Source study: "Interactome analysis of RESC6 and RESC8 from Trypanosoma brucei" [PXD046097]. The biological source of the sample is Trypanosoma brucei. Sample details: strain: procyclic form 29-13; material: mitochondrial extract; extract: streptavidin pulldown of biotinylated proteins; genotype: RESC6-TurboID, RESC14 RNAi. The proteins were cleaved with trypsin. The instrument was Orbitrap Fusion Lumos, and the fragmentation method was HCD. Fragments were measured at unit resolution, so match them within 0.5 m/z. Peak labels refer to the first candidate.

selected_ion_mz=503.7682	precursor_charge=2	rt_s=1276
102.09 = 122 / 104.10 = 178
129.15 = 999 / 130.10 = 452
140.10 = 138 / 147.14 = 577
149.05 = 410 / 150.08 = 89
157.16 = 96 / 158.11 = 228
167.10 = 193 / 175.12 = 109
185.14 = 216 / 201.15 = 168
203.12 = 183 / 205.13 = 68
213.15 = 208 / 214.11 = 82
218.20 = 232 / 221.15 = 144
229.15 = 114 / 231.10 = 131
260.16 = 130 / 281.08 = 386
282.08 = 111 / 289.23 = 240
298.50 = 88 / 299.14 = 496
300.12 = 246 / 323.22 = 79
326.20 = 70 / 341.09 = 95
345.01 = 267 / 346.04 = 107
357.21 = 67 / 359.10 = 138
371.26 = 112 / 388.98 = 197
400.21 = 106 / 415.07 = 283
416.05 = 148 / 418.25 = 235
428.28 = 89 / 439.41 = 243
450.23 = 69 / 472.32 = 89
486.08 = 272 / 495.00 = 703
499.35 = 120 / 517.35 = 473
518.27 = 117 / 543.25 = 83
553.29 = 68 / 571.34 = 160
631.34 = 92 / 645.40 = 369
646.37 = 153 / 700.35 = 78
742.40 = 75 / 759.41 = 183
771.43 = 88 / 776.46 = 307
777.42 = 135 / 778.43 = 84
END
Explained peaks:
mz,ion
129.15,y1-H2O
495.00,precursor-H2O(2+)
147.14,y1
517.35,y5
645.40,y6
776.46,y7
439.41,y8(2+)
289.23,y3
418.25,y4
218.20,y2
213.15,b2-H2O
388.98,y7(2+)
203.12,a2
759.41,y7-NH3
104.10,Imm-M
571.34,b5-H2O
646.37,y6 M+1
777.42,y7 M+1
231.10,b2
102.09,a1
499.35,y5-H2O
518.27,y5 M+1
400.21,y4-H2O
472.32,b4-H2O
771.43,b7-H2O
323.22,y6(2+)
700.35,b6-H2O
First choice: ETMKVEAAK [high, 99%]
Modified residues: none
Elemental formula: C42H75N11O15S
Calculated mass: 1005.5165 Da
Share of listed intensity explained: 52%
Bond coverage: 8 of 8
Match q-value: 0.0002
Source protein: thioredoxin-dependent peroxiredoxin (Tb08.26N11.460, D6XKT6)
Protein's organism: Trypanosoma brucei
Order not fixed by the main ion series: none